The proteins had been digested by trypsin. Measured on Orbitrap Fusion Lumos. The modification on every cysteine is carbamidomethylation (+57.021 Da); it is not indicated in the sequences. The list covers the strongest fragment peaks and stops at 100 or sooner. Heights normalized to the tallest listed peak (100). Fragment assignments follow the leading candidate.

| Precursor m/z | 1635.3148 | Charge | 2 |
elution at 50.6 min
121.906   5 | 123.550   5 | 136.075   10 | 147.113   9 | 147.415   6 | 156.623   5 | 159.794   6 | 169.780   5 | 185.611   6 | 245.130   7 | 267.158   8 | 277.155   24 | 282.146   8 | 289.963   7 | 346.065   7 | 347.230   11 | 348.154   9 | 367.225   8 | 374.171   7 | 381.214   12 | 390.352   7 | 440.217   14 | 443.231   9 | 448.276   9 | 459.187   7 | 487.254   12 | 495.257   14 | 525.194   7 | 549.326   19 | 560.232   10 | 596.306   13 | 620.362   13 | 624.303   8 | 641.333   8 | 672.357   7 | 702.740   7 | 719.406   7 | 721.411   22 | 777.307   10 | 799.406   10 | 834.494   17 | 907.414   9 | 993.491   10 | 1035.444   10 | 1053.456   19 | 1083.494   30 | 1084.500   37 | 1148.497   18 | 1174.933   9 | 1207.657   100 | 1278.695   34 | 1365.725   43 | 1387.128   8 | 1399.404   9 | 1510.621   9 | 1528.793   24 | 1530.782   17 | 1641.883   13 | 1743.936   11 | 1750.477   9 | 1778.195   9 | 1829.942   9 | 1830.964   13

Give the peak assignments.
y1 +K 147.11
y3 +TV 347.23
y4 +T 448.28
y5 +T 549.33
y6 +A 620.36
y7 +T 721.41
y8 +L 834.49
y11 +PFE 1207.66
y12 +A 1278.70
y13 +S 1365.73
y14 +Y 1528.79
y15 +L 1641.88
y17 +ST 1829.94
b2 +IY 277.16
b3 +Y 440.22
b5-H2O 624.30
b9-NH3 1053.46
int PF 245.13
int PFE 374.17
int TNNE 459.19
int PFEL 487.25
imm. Y 136.08

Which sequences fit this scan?
IYYTTNNEAPTTASTLYSAPFELTATTTVK
Confidence: 99%

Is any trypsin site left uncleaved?
The peptide contains none.

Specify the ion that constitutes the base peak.
mz=1207.657; ion=y11; description=the last 11 residues (PFELTATTTVK), charge 1+

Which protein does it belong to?
Chitobiase (CTM58_04330, A0A2M8TL62), residues 182 to 211 (not unique: other genes encoding it, 11).

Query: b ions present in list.
b2 and b3.